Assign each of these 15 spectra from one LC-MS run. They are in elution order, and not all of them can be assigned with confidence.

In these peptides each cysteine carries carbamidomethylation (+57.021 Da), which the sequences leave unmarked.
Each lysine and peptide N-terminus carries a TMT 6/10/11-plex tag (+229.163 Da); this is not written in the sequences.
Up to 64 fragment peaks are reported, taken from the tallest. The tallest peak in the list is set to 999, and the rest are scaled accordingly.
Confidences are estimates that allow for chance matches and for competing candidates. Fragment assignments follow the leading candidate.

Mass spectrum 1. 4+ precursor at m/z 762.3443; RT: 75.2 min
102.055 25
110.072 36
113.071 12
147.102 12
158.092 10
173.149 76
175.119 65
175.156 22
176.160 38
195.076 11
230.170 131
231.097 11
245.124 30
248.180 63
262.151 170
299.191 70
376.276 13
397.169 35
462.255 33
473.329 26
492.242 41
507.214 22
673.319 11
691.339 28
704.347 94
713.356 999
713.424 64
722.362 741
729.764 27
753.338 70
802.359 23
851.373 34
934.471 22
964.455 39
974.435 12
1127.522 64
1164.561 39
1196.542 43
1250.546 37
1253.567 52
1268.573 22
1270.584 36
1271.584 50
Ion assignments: none
Candidates, best first: no confident match

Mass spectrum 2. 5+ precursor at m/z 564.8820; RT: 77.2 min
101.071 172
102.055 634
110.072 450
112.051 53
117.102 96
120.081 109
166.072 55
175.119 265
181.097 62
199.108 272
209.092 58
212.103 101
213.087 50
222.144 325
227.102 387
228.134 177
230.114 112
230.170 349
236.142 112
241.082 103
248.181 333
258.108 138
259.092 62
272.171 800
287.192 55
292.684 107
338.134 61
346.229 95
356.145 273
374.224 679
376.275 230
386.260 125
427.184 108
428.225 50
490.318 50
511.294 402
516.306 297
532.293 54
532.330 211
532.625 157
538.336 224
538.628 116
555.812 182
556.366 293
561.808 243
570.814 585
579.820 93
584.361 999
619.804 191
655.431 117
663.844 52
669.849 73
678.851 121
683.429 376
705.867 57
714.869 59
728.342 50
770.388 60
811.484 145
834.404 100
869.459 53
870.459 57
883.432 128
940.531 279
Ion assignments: 175.119 = y1+ +R; 272.171 = y2+ +P; 619.804 = y8++; 287.192 = b1+ +G; 374.224 = b2+ +S; 584.361 = b4+ +PI; 683.429 = b5+ +V; 811.484 = b6+ +Q; 940.531 = b7+ +E; 428.225 = y4-H3PO4+; 570.814 = y8-H3PO4++; 678.851 = y10-H3PO4++; 346.229 = a2+; 556.366 = a4+; 655.431 = a5+; 338.134 = internal EPE-H2O; 356.145 = internal EPE; 427.184 = internal PEEA; 101.071 = imm(Q); 102.055 = imm(E); 230.170 = tag ion
Candidates, best first:
  GSPIVQEPEEASEPKEESS[+79.9663]PR - 75%
  GSPIVQEPEEASEPKEES[+79.9663]SPR - 20%
Same sequence; the site is what is uncertain.

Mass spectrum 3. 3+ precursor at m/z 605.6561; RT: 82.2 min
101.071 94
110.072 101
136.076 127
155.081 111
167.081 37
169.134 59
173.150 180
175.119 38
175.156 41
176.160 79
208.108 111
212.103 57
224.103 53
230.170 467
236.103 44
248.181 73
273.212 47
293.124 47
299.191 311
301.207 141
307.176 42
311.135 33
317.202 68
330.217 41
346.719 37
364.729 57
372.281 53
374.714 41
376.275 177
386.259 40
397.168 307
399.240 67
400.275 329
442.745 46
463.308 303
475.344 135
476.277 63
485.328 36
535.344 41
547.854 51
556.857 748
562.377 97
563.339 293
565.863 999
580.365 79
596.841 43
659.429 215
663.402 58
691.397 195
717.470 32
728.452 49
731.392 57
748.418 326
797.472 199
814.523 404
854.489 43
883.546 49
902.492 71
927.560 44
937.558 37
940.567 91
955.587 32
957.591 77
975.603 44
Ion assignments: 463.308 = y2+ +KS; 562.377 = y3+ +V; 659.429 = y4+ +P; 330.217 = y4++; 301.207 = b1+ +A; 400.275 = b2+ +V; 563.339 = b3+ +Y; 691.397 = b4+ +Q; 748.418 = b5+ +G; 902.492 = b7+ +PG; 728.452 = y5-H3PO4+; 364.729 = y5-H3PO4++; 731.392 = b5-NH3+; 273.212 = a1+; 372.281 = a2+; 535.344 = a3+; 663.402 = a4+; 212.103 = internal GPG; 101.071 = imm(Q); 136.076 = imm(Y); 230.170 = tag ion
Candidates, best first:
  AVYQGPGSS[+79.9663]PVKS - 95%
Modifications: phosphorylation on S9
Theoretical neutral mass: 1813.9381 Da
Bond coverage: 9 of 12

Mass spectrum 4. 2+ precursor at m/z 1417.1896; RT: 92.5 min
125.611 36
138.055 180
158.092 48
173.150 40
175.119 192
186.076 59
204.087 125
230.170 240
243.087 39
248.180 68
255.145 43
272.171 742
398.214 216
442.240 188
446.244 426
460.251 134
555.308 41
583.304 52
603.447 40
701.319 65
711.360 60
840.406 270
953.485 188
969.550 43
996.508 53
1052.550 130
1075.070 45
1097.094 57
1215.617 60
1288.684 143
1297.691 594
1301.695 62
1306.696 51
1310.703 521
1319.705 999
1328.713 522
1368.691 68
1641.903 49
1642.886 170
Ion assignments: 175.119 = y1+ +R; 272.171 = y2+ +P; 446.244 = b2+ +TD; 583.304 = b3+ +H; 711.360 = b5+ +GA; 840.406 = b6+ +E; 953.485 = b7+ +I; 1052.550 = b8+ +V; 1215.617 = b9+ +Y; 158.092 = y1-NH3+; 255.145 = y2-NH3+; 442.240 = y4-H3PO4+; 701.319 = y7-H3PO4+; 996.508 = y10-H3PO4+; 1641.903 = b11-H3PO4+; 555.308 = a3+; 230.170 = tag ion
Candidates, best first:
  TDHGAEIVYKS[+79.9663]PVVSGDTS[+79.9663]PR - 70%
  TDHGAEIVYKS[+79.9663]PVVS[+79.9663]GDTSPR - 25%
Same sequence; the site is what is uncertain.

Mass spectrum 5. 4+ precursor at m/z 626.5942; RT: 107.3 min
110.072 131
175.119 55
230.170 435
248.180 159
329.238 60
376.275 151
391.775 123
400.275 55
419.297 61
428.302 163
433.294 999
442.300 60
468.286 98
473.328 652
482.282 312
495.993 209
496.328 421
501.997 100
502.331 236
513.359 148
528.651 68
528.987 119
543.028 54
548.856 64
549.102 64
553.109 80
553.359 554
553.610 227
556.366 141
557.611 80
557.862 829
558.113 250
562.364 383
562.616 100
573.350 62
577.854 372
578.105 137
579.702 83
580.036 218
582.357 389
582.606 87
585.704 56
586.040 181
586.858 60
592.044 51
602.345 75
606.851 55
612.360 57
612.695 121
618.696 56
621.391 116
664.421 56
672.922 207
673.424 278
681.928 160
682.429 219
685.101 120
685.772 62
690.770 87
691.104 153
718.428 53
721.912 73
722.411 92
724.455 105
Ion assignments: none
Candidates, best first: unassigned

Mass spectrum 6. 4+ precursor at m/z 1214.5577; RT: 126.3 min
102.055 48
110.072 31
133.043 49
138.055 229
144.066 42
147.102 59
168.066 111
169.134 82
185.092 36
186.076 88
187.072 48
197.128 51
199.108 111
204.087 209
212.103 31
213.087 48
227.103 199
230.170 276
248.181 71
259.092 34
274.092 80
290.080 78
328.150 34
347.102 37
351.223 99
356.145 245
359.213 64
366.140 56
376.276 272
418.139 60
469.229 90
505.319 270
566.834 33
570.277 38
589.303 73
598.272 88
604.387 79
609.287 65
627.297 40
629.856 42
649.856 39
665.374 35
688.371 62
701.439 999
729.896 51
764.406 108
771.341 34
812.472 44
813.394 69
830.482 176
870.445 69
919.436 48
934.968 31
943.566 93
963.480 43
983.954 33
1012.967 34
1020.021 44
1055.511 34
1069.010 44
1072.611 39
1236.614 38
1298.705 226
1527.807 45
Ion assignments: 376.276 = y1+ +K; 505.319 = y2+ +E; 604.387 = y3+ +V; 701.439 = y4+ +P; 351.223 = y4++; 830.482 = y5+ +E; 943.566 = y6+ +L; 1072.611 = y7+ +E; 1298.705 = y9+ +PE; 649.856 = y9++; 1527.807 = y11+ +QT; 764.406 = y11++; 359.213 = b1+ +E; 589.303 = b3+ +TE; 688.371 = b4+ +V; 566.834 = b6++ +SK; 812.472 = y5-H2O+; 629.856 = b8-H3PO4++; 665.374 = b9-H3PO4++; 729.896 = b10-H3PO4++; 813.394 = b11-H3PO4++; 919.436 = b13-H3PO4++; 983.954 = b14-H3PO4++; 1069.010 = b16-H3PO4++; 169.134 = internal PV-CO; 185.092 = internal PD-CO; 187.072 = internal EG; 197.128 = internal PV; 199.108 = internal TP; 213.087 = internal PD; 227.103 = internal PE; 259.092 = internal EE; 290.080 = internal EC; 328.150 = internal TPE; 347.102 = internal GEC; 356.145 = internal PEE; 418.139 = internal CEQ; 469.229 = internal PEEL; 598.272 = internal PEELE; 102.055 = imm(E); 133.043 = imm(C(cam)); 230.170 = tag ion
Candidates, best first:
  ETEVSKGS[+79.9663]AES[+79.9663]PDEGITTTEGEGECEQTPEELEPVEK - 80%
  ETEVS[+79.9663]KGSAES[+79.9663]PDEGITTTEGEGECEQTPEELEPVEK - 15%
Same sequence; the site is what is uncertain.

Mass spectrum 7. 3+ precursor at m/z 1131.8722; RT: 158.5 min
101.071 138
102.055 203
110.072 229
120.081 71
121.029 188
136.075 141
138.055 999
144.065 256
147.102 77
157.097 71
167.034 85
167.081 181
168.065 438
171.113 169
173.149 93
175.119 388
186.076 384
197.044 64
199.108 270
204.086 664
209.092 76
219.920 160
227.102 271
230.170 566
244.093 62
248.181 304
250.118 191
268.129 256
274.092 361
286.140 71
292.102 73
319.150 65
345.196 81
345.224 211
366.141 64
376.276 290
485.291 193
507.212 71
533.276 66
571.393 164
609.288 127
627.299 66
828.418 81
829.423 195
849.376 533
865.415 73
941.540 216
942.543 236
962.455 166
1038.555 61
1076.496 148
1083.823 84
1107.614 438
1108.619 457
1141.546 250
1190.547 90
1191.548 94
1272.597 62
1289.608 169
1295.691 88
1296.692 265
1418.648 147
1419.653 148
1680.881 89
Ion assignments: 175.119 = y1+ +R; 345.224 = y3+ +GL; 571.393 = y5+ +LL; 941.540 = y9+; 345.196 = b1+ +D; 533.276 = b3+ +TS; 849.376 = b6+ +SND; 962.455 = b7+ +I; 1076.496 = b8+ +N; 1190.547 = b10+ +GG; 1289.608 = b11+ +V; 1418.648 = b12+ +E; 1107.614 = y11-H3PO4+; 1295.691 = y13-H3PO4+; 1272.597 = b11-NH3+; 268.129 = internal GVE-H2O; 286.140 = internal GVE; 102.055 = imm(E); 230.170 = tag ion; 942.543 = y9+ 13C; 1108.619 = y11-H3PO4+ 13C; 1191.548 = b10+ 13C; 1419.653 = b12+ 13C
Candidates, best first:
  DTSSNDINGGVEPTPSTVSTPS[+79.9663]PSADLLGLR - 85%
Modifications: phosphorylation on S22
Theoretical neutral mass: 3392.6187 Da
Bond coverage: 12 of 30

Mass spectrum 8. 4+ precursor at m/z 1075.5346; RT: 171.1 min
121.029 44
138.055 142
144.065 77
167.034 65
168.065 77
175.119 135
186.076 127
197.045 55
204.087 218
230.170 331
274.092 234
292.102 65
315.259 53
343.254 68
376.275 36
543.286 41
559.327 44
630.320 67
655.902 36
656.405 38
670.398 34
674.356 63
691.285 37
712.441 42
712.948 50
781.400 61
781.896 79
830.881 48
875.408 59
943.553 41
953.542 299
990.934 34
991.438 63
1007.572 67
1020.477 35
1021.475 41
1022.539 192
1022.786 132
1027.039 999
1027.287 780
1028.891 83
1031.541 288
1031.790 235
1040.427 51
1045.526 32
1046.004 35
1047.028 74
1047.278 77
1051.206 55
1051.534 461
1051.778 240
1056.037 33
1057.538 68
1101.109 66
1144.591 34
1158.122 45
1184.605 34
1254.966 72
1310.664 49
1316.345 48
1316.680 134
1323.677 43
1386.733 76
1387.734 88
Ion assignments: 175.119 = y1+ +R; 543.286 = y5+; 630.320 = y6+ +S; 953.542 = y9+ +PLI; 655.902 = y10++ +K; 712.441 = y11++ +L; 1007.572 = y17++; 343.254 = b1+ +I; 559.327 = b3+ +SE; 1020.477 = b7-H3PO4+; 315.259 = a1+; 230.170 = tag ion; 656.405 = y10++ 13C; 712.948 = y11++ 13C; 1021.475 = b7-H3PO4+ 13C
Candidates, best first:
  ISENYS[+79.9663]DKS[+79.9663]DVENADESSSSILKPLISPAAER - 35%
  ISENY[+79.9663]SDKS[+79.9663]DVENADESSSSILKPLISPAAER - 10%
  ISENY[+79.9663]S[+79.9663]DKSDVENADESSSSILKPLISPAAER - 5%
Same sequence; the site is what is uncertain.

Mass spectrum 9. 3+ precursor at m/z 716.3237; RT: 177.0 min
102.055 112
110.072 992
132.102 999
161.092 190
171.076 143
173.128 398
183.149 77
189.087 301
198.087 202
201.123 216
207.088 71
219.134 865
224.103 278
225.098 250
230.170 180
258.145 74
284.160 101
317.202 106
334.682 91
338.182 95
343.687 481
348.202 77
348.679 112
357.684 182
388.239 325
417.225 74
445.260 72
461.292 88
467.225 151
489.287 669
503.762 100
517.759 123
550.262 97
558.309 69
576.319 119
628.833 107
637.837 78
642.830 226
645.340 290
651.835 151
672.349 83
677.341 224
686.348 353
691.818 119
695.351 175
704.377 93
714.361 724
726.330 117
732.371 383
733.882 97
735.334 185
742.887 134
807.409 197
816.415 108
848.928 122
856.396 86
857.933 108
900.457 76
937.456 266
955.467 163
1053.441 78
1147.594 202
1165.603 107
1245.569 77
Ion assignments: 132.102 = y1+ +L; 219.134 = y2+ +S; 317.202 = b1+ +S; 388.239 = b2+ +A; 489.287 = b3+ +T; 576.319 = b4+ +S; 201.123 = y2-H2O+; 558.309 = b4-H2O+; 645.340 = b5-H2O+; 732.371 = b6-H3PO4+; 1053.441 = b9-H3PO4+; 461.292 = a3+; 338.182 = internal IHS; 348.202 = internal PIH; 467.225 = internal HSLE; 102.055 = imm(E); 110.072 = imm(H); 230.170 = tag ion
Candidates, best first:
  SATSSS[+79.9663]PGS[+79.9663]PIHSLETSL - 50%
  SATSS[+79.9663]SPGS[+79.9663]PIHSLETSL - 25%
  SATSSS[+79.9663]PGSPIHS[+79.9663]LETSL - 5%
Same sequence; the site is what is uncertain.

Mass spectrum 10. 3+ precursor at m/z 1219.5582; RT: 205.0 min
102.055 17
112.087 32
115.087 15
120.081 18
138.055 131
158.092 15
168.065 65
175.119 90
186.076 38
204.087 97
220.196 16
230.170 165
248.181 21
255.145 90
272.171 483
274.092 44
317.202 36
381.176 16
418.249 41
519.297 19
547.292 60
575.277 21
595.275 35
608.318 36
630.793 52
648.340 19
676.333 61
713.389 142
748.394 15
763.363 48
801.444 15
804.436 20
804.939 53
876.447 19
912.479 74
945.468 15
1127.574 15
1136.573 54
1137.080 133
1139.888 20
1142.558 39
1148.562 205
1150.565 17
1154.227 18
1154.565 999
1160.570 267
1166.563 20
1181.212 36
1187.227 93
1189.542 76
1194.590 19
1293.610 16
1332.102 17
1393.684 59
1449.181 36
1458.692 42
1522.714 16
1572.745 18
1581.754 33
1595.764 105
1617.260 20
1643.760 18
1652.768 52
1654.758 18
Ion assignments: 175.119 = y1+ +R; 272.171 = y2+ +P; 575.277 = y5+ +SSE; 801.444 = y7+ +LL; 608.318 = y10++ +REE; 713.389 = y12++ +PI; 317.202 = b1+ +S; 418.249 = b2+ +T; 547.292 = b3+ +E; 676.333 = b4+ +E; 763.363 = b5+ +S; 876.447 = b6+ +L; 158.092 = y1-NH3+; 255.145 = y2-NH3+; 912.479 = y8-H2O+; 804.436 = y14-H3PO4++; 1136.573 = y20-H3PO4++; 945.468 = b7-H3PO4+; 1189.542 = b9-H3PO4+; 519.297 = a3+; 648.340 = a4+; 102.055 = imm(E); 112.087 = imm(R-NH3); 120.081 = imm(F); 230.170 = tag ion; 1137.080 = y20-H3PO4++ 13C
Candidates, best first:
  STEESLS[+79.9663]EDAFTESELS[+79.9663]PIREELLSSEPR - 95%
Modifications: phosphorylation on S7 and phosphorylation on S17
Theoretical neutral mass: 3655.6270 Da
Bond coverage: 12 of 28

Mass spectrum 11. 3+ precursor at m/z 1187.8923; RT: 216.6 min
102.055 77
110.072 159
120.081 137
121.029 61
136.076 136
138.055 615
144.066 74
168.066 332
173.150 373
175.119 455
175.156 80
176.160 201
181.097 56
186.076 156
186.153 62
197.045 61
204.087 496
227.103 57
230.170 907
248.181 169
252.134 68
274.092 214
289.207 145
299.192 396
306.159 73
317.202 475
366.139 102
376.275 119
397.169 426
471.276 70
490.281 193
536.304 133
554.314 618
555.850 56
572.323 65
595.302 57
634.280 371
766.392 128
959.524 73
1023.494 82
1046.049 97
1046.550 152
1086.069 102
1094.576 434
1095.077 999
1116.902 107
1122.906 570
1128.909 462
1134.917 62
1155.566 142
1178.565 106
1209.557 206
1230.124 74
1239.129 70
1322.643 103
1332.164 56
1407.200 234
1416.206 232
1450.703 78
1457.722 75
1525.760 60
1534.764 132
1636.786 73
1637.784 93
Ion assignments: 175.119 = y1+ +R; 306.159 = y2+ +M; 490.281 = y4+ +AL; 766.392 = y6+ +FE; 1023.494 = y8+ +QE; 1209.557 = y10+ +GE; 1322.643 = y11+ +I; 1450.703 = y12+ +Q; 1636.786 = y13+ +W; 1046.049 = y15++ +PK; 1094.576 = y16++ +P; 317.202 = b1+ +S; 471.276 = b3+ +PG; 1086.069 = y16-NH3++; 554.314 = b4-H3PO4+; 634.280 = b4-H2O+; 289.207 = a1+; 102.055 = imm(E); 120.081 = imm(F); 230.170 = tag ion; 1046.550 = y15++ 13C; 1095.077 = y16++ 13C; 1637.784 = y13+ 13C
Candidates, best first:
  SPGT[+79.9663]PAGEGSGS[+79.9663]PPKWQIGEQEFEALMR - 35%
  S[+79.9663]PGTPAGEGSGS[+79.9663]PPKWQIGEQEFEALMR - 35%
  SPGT[+79.9663]PAGEGS[+79.9663]GSPPKWQIGEQEFEALMR - 10%
  S[+79.9663]PGTPAGEGS[+79.9663]GSPPKWQIGEQEFEALMR - 10%
Same sequence; the site is what is uncertain.

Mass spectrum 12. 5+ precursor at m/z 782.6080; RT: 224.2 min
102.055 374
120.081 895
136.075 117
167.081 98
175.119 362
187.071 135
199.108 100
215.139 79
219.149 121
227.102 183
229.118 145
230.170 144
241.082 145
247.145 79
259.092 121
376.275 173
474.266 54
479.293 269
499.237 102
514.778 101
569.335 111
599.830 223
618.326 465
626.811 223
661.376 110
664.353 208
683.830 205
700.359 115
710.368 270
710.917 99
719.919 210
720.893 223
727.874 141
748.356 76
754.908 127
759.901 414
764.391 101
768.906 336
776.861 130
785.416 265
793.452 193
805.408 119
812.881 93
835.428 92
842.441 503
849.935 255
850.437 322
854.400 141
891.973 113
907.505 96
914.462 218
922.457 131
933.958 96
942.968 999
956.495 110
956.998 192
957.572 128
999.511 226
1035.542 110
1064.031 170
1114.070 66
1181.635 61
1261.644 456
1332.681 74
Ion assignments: 175.119 = y1+ +R; 474.266 = y4+ +AVE; 700.359 = y6+ +PE; 514.778 = y9++ +TAR; 599.830 = y11++ +AV; 664.353 = y12++ +E; 720.893 = y13++ +L; 785.416 = y14++ +E; 849.935 = y15++ +E; 914.462 = y16++ +E; 942.968 = y17++ +G; 999.511 = y18++ +L; 1064.031 = y19++ +E; 768.906 = b10++; 842.441 = b11++ +F; 891.973 = b12++ +V; 956.495 = b13++ +E; 1181.635 = y11-NH3+; 933.958 = y17-H2O++; 957.572 = b5-H3PO4+; 479.293 = b5-H3PO4++; 618.326 = b7-H2O++; 710.368 = b9-H2O++; 719.919 = b10-H3PO4++; 759.901 = b10-H2O++; 793.452 = b11-H3PO4++; 907.505 = b13-H3PO4++; 187.071 = internal GE; 199.108 = internal PT; 219.149 = internal VF-CO; 227.102 = internal PE; 229.118 = internal VE; 241.082 = internal EE-H2O; 247.145 = internal VF; 259.092 = internal EE; 102.055 = imm(E); 120.081 = imm(F); 230.170 = tag ion; 850.437 = y15++ 13C; 956.998 = b13++ 13C
Candidates, best first:
  AEKTS[+79.9663]PTPSVFVELGEEELEAVTARPEAVER - 75%
  AEKT[+79.9663]SPTPSVFVELGEEELEAVTARPEAVER - 15%
  AEKTSPT[+79.9663]PSVFVELGEEELEAVTARPEAVER - 5%
Same sequence; the site is what is uncertain.

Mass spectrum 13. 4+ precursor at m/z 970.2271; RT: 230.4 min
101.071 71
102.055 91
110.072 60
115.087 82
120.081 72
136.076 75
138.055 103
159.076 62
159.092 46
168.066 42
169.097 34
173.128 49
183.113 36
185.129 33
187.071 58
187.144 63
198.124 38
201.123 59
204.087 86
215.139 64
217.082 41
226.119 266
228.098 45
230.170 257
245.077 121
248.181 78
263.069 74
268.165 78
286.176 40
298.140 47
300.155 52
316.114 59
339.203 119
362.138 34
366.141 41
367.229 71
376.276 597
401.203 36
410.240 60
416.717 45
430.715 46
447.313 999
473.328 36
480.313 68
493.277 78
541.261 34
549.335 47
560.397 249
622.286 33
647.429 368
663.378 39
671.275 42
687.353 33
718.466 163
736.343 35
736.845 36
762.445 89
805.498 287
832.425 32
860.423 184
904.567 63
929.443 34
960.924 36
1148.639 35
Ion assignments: 376.276 = y1+ +K; 447.313 = y2+ +A; 560.397 = y3+ +L; 647.429 = y4+ +S; 718.466 = y5+ +A; 805.498 = y6+ +S; 904.567 = y7+ +V; 1148.639 = y9+ +DE; 367.229 = b1+ +H; 480.313 = b2+ +L; 860.423 = b5+ +S[+79.9663]NV; 430.715 = b5++; 549.335 = b3-H3PO4+; 663.378 = b4-H3PO4+; 762.445 = b5-H3PO4+; 929.443 = b6-H2O+; 832.425 = a5+; 159.076 = internal TG; 173.128 = internal SI-CO; 183.113 = internal SI-H2O; 185.129 = internal LA; 187.071 = internal AD; 187.144 = internal TL-CO; 198.124 = internal PQ-CO; 201.123 = internal SI; 215.139 = internal TL; 217.082 = internal DE-CO; 226.119 = internal PQ; 245.077 = internal DE; 263.069 = internal DM[+15.9949]; 268.165 = internal LAT-H2O; 286.176 = internal LAT; 300.155 = internal LAD; 316.114 = internal ADE; 339.203 = internal PQL; 362.138 = internal DM[+15.9949]V; 401.203 = internal TLAD; 410.240 = internal PQLA; 101.071 = imm(Q); 102.055 = imm(E); 110.072 = imm(H); 230.170 = tag ion
Candidates, best first:
  HLS[+79.9663]NVSSTGSIDM[+15.9949]VDS[+79.9663]PQLATLADEVSASLAK - 45%
  HLS[+79.9663]NVSS[+79.9663]TGSIDM[+15.9949]VDSPQLATLADEVSASLAK - 10%
  HLS[+79.9663]NVS[+79.9663]STGSIDM[+15.9949]VDSPQLATLADEVSASLAK - 10%
  HLS[+79.9663]NVSSTGSIDM[+15.9949]VDSPQLAT[+79.9663]LADEVSASLAK - 10%
Same sequence; the site is what is uncertain.

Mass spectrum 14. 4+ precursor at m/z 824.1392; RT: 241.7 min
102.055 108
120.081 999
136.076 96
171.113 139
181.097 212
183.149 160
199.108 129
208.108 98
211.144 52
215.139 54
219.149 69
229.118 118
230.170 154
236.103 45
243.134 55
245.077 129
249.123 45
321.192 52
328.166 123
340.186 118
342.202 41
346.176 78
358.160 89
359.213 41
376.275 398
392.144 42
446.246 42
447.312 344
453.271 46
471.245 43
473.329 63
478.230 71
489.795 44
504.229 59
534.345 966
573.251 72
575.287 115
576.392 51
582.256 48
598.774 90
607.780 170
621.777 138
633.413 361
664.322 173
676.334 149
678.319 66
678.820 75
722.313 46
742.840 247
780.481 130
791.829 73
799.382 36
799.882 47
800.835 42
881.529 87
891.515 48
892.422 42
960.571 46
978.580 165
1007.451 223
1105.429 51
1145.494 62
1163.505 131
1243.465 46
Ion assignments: 376.275 = y1+ +K; 447.312 = y2+ +A; 534.345 = y3+ +S; 633.413 = y4+ +V; 780.481 = y5+ +F; 881.529 = y6+ +T; 978.580 = y7+ +P; 489.795 = y7++; 359.213 = b1+ +E; 446.246 = b2+ +S; 575.287 = b3+ +E; 676.334 = b4+ +T; 1105.429 = b7+ +FS[+79.9663]D; 960.571 = y7-H2O+; 892.422 = b6-H3PO4+; 1007.451 = b7-H3PO4+; 171.113 = internal PT-CO; 181.097 = internal PT-H2O; 183.149 = internal PI-CO; 199.108 = internal PT; 211.144 = internal PI; 215.139 = internal IE-CO; 229.118 = internal ID; 243.134 = internal IE; 245.077 = internal DE; 249.123 = internal TF; 328.166 = internal FPT-H2O; 340.186 = internal PIE; 342.202 = internal IID; 346.176 = internal FPT; 358.160 = internal IDE; 392.144 = internal DEF; 453.271 = internal PIEI; 471.245 = internal EIID; 102.055 = imm(E); 120.081 = imm(F); 230.170 = tag ion
Candidates, best first:
  ESETFS[+79.9663]DSS[+79.9663]PIEIIDEFPTFVSAK - 80%
  ESETFS[+79.9663]DS[+79.9663]SPIEIIDEFPTFVSAK - 10%
Same sequence; the site is what is uncertain.

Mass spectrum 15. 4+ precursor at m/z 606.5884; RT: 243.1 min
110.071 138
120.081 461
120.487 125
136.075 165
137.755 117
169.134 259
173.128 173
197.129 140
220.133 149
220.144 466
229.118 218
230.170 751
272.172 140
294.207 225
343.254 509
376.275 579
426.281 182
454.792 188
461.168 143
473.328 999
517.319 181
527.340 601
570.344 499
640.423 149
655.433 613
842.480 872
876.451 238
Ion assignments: 376.275 = y1+ +K; 473.328 = y2+ +P; 343.254 = b1+ +L; 527.340 = b3+ +PS; 640.423 = b4+ +I; 842.480 = b6+ +SD; 655.433 = y4-H3PO4+; 426.281 = y6-H3PO4++; 454.792 = y7-H3PO4++; 169.134 = internal PV-CO; 197.129 = internal PV; 229.118 = internal DL; 120.081 = imm(F); 230.170 = tag ion
Candidates, best first:
  LPSISDLDSIFGPVLS[+79.9663]PK - 99%
Modifications: phosphorylation on S16
Theoretical neutral mass: 2422.3166 Da
Bond coverage: 6 of 17

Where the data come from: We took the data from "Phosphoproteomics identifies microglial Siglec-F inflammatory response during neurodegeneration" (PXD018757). Sample origin: Mus musculus. Conditions of this sample: method: TMT labelled, phosphopeptide enrichment, LC-MS/MS. Digestion enzyme: trypsin. The method of fragmentation was HCD.